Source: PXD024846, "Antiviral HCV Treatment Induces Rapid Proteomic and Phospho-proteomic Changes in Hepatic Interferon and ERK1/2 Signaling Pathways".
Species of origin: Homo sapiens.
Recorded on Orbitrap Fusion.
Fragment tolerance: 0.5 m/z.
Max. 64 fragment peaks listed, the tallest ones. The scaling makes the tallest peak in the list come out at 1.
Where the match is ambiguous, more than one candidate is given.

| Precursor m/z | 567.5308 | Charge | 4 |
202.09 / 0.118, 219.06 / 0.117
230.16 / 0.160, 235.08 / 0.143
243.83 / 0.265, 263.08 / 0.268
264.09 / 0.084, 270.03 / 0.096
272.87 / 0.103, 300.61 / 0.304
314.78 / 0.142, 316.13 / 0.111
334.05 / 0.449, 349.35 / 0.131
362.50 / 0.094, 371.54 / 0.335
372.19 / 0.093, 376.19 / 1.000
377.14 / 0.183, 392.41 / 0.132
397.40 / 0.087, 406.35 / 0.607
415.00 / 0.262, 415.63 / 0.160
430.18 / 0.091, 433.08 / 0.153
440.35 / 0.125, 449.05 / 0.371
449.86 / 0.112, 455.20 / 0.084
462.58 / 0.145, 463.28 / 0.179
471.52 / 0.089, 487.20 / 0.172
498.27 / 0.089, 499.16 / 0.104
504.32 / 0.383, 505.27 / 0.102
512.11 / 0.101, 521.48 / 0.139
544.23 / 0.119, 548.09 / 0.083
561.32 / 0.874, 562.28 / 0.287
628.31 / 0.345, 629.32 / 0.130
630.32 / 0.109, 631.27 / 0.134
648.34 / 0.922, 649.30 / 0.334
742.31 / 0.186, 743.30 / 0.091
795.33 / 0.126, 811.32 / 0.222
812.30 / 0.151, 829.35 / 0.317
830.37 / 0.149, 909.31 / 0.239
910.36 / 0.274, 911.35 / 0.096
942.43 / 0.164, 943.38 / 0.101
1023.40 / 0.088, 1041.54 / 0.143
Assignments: y1+ 376.19 | y4+ 648.34 | y3+ 561.32 | y2+ 504.32 | b4-H3PO4+ 628.31 | y4+ isotope 649.30 | b6-H3PO4+ 829.35 | y3+ isotope 562.28 | y6+ or b6-NH3+ 910.36 | b6-H2O+ 909.31 | b5-H3PO4+ 742.31 | y1+ isotope 377.14 | b7-H3PO4+ 942.43 | b6-H3PO4+ isotope 830.37 | b8-H3PO4+ 1041.54 | b8-H3PO4++ 521.48 | b4-H3PO4+ isotope 629.32 | y5+ 795.33 | y2+ isotope 505.27 | b7-H3PO4+ isotope 943.38 | b5-H3PO4+ isotope 743.30 | b7-NH3+ 1023.40
Candidates, best first:
#1 (+229.16)-S(+79.97)ISENSLVAM(+15.99)DFSGQK(+229.16) (weak, 50%)
#2 (+229.16)-SIS(+79.97)ENSLVAM(+15.99)DFSGQK(+229.16) (weak, 45%)
#3 (+229.16)-SISENS(+79.97)LVAM(+15.99)DFSGQK(+229.16) (very weak, 5%)
Too few site-determining ions to place the modification firmly.
Source protein: Growth factor receptor-bound protein 14 (GRB14, Q14449) | Protein's organism: Homo sapiens